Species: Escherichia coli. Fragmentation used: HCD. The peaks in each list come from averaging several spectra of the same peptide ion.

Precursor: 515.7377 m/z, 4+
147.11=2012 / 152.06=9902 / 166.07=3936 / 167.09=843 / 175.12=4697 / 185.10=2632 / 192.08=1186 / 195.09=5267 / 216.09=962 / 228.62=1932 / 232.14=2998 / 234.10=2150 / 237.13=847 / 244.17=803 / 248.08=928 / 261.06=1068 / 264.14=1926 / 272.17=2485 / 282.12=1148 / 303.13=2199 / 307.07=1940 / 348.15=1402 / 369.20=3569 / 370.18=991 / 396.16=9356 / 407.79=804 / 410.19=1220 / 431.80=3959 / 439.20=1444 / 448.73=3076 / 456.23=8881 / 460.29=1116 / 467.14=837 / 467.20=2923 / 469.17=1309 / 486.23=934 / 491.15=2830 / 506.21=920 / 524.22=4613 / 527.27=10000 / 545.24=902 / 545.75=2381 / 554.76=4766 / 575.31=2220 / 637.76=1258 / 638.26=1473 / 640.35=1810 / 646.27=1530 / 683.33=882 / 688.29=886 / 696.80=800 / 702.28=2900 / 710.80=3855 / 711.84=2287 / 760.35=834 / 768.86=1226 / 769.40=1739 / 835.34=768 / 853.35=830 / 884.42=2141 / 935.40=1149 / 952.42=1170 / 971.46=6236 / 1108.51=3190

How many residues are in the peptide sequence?
Peptide length = 21 residues.

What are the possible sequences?
HGSNAGNGGTVHSDEIASHGR
Match confidence: secure

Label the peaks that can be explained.
a2+ 167.09
y1+ 175.12
y3++ 185.10
b2+ 195.09
y4++ 228.62
y2+ 232.14
b5++ 234.10
int VH 237.13
y5++ 264.14
b3+ 282.12
b8++ 348.15
y3+ 369.20
y10+++ 370.18
b4+ 396.16
y4-NH3+ 439.20
y4+ 456.23
b5+ 467.20
int HSDE 469.17
y9++ 486.23
b6-H2O+ 506.21
b6+ 524.22
y5+ 527.27
b12++ 545.24
y10-H2O++ 545.75
y10++ 554.76
b14-NH3++ 637.76
b7+ 638.26
y6+ 640.35
b14++ 646.27
y13++ 683.33
b15-NH3++ 702.28
b15++ 710.80
y14++ 711.84
y15-NH3++ 760.35
y15++ 768.86
y7+ 769.40
b10-H2O+ 835.34
b10+ 853.35
y8+ 884.42
b11-NH3+ 935.40
b11+ 952.42
y9+ 971.46
y10+ 1108.51

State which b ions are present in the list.
b2, b3, b4, b5, b6, b7, b8, b10, b11, b12, b14 and b15.

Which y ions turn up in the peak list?
y1, y2, y3, y4, y5, y6, y7, y8, y9, y10, y13, y14 and y15.